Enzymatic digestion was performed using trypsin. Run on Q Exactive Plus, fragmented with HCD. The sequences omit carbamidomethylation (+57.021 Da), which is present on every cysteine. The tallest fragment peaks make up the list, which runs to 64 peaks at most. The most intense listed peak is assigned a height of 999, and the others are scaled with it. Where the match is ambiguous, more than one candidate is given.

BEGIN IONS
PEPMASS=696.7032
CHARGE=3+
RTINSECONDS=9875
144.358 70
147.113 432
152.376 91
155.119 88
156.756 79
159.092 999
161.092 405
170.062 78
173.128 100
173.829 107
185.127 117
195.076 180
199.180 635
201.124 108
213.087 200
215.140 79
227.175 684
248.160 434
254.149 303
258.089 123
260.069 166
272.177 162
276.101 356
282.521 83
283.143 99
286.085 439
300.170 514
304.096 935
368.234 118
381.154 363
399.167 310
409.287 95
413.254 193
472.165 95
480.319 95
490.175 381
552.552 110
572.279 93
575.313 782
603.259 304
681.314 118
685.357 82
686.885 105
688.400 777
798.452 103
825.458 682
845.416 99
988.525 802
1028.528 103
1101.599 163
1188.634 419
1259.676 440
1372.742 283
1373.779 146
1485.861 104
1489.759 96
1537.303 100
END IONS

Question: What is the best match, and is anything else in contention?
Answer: [Acetyl]-TCWLILASIYHLGAAGATK
Assignment confidence: strong, 90%
Also possible: none close

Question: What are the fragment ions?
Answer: 147.113 (y1), 159.092 (imm. W), 173.128 (internal SI-CO), 185.127 (internal LA), 199.180 (internal LI-CO), 201.124 (internal SI), 227.175 (internal LI), 248.160 (y2), 272.177 (internal WL-CO), 276.101 (a2), 286.085 (b2-H2O), 300.170 (internal WL), 304.096 (b2), 413.254 (internal WLI), 472.165 (b3-H2O), 490.175 (b3), 575.313 (y7), 603.259 (b4), 686.885 (y14++), 688.400 (y8), 825.458 (y9), 988.525 (y10), 1101.599 (y11), 1188.634 (y12), 1259.676 (y13), 1372.742 (y14)

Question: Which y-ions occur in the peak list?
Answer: y1, y2, y7, y8, y9, y10, y11, y12, y13 and y14.

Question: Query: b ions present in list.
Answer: b2, b3 and b4.